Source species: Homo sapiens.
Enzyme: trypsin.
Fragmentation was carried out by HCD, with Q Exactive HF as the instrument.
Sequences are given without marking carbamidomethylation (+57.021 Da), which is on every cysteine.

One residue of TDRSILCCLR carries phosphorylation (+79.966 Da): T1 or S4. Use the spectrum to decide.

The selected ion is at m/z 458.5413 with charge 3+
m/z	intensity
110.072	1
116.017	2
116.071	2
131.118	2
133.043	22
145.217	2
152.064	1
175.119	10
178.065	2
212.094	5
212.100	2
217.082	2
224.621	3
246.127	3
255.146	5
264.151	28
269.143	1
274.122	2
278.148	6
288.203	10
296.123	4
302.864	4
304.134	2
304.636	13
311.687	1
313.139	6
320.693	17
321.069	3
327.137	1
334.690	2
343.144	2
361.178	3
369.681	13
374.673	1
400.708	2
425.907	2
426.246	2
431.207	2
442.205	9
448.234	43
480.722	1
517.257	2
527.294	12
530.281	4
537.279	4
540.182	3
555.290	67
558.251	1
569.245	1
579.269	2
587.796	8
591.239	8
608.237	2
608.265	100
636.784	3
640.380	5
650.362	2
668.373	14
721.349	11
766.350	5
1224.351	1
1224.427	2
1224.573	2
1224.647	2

What is seen for b2+ at 217.082, y8++ at 579.269 and y9++ at 636.784 fits S4 and does not fit T1. It is on S4, making the peptide TDRS[Phospho]ILCCLR.

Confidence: confident
Interpreted peaks: 133.043 imm. C(cam) | 175.119 y1+ | 217.082 b2+ | 224.621 y3++ | 246.127 int(LC-CO) | 274.122 int(LC) | 278.148 b5-H3PO4++ | 288.203 y2+ | 296.123 y4-NH3++ | 304.636 y4++ | 321.069 int(CC) | 327.137 b5++ | 334.690 b6-H3PO4++ | 361.178 y5++ | 374.673 b6-H2O++ | 431.207 y3-NH3+ | 442.205 b4-H3PO4+ | 448.234 y3+ | 530.281 y8-H3PO4++ | 540.182 b4+ | 555.290 b5-H3PO4+ | 579.269 y8++ | 587.796 y9-H3PO4++ | 591.239 y4-NH3+ | 608.265 y4+ | 636.784 y9++ | 668.373 b6-H3PO4+ | 721.349 y5+ | 766.350 b6+